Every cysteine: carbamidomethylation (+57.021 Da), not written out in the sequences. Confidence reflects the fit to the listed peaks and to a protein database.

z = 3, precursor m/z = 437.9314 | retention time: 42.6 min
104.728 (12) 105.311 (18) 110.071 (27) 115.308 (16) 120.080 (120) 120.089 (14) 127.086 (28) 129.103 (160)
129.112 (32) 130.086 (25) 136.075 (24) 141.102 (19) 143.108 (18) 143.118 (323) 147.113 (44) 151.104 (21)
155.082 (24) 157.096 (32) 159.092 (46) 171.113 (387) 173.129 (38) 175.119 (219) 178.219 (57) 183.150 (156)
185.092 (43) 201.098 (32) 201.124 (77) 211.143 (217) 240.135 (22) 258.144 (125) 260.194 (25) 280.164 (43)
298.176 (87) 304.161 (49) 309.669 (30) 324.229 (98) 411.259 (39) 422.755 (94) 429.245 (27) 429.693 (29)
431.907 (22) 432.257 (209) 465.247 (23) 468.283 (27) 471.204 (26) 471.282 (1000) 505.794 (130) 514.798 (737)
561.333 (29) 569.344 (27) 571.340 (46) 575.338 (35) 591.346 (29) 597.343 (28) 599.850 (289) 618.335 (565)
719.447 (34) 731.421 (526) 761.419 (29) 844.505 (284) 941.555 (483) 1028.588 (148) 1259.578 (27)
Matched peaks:
175.119  y1 +R
304.161  y2 +E
432.257  y3 +K
618.335  y4 +W
309.669  y4++
731.421  y5 +L
844.505  y6 +L
422.755  y6++
941.555  y7 +P
471.282  y7++
1028.588  y8 +S
514.798  y8++
571.340  y9++ +L
599.850  y10++ +G
171.113  b2 +LG
468.283  b5 +LSP
505.794  y8-H2O++
143.118  a2
157.096  internal-SP-CO
173.129  internal-LS-CO
183.150  internal-PL-CO
185.092  internal-SP
201.124  internal-LS
211.143  internal-PL
240.135  internal-KE-H2O
258.144  internal-KE
280.164  internal-LSP-H2O
298.176  internal-LSP
324.229  internal-PLL
411.259  internal-LSPL
129.112  imm. R
159.092  imm. W
Peptide: LGLSPLLWKER
Match probability: 0.99
Alternative assignments: none found
Modifications: none; Formula: C62H102N16O15; Share of listed intensity explained: 86%; Order not shown by the fragments: none

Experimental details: Experimental condition: run type: standard; material: synthetic tryptic peptide pool. Instrument: Orbitrap Fusion ETD, HCD. Sample: chemically synthesised peptides.